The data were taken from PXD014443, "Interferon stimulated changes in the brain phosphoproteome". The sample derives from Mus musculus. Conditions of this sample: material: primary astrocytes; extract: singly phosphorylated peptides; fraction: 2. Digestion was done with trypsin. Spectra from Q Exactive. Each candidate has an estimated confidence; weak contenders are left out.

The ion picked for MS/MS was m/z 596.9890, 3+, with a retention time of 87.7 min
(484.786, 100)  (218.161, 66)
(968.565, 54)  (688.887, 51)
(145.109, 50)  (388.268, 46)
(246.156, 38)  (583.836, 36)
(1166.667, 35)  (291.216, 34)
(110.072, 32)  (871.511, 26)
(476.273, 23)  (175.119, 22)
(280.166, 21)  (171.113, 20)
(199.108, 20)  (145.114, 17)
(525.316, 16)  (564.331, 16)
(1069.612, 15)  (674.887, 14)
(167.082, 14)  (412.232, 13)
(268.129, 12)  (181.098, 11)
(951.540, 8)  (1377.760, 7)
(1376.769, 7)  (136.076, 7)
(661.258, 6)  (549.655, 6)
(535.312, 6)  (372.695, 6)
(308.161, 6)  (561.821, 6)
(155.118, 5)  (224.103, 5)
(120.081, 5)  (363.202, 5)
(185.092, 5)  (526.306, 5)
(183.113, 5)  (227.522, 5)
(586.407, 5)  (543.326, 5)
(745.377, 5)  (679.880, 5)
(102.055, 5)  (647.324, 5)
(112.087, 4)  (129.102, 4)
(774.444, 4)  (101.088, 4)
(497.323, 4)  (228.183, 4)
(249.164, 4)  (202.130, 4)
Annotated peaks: 102.055 (imm. E), 112.087 (imm. R-NH3), 145.109 (cleaved tag), 171.113 (PT-CO internal), 181.098 (PT-H2O internal), 199.108 (PT internal), 218.161 (a1+), 246.156 (b1+), 291.216 (y1+), 388.268 (y2+), 412.232 (b3-H3PO4+), 476.273 (y7-NH3++), 484.786 (y7++), 525.316 (b4-H3PO4+), 526.306 (y8-H2O++), 535.312 (y8++), 564.331 (precursor-H3PO4+++), 583.836 (y9++), 674.887 (y11-H3PO4++), 871.511 (y6+), 951.540 (y7-NH3+), 968.565 (y7+), 1069.612 (y8+), 1166.667 (y9+)
Best hit: [iTRAQ4plex]-TPS[Phospho]LPTPPTREPK[iTRAQ4plex]
Certainty: 0.95
Could also be: none close
Modifications: an iTRAQ 4-plex tag on the N-terminus, phosphorylation on S3 and an iTRAQ 4-plex tag on K13
Formula: C71[13C]6H130N19[15N]2O25P
Theoretical neutral mass: 1787.9426 Da
Backbone bonds with an ion: 7 of 12
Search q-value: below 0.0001
Species: Mus musculus
Neutral mass: 1787.945 Da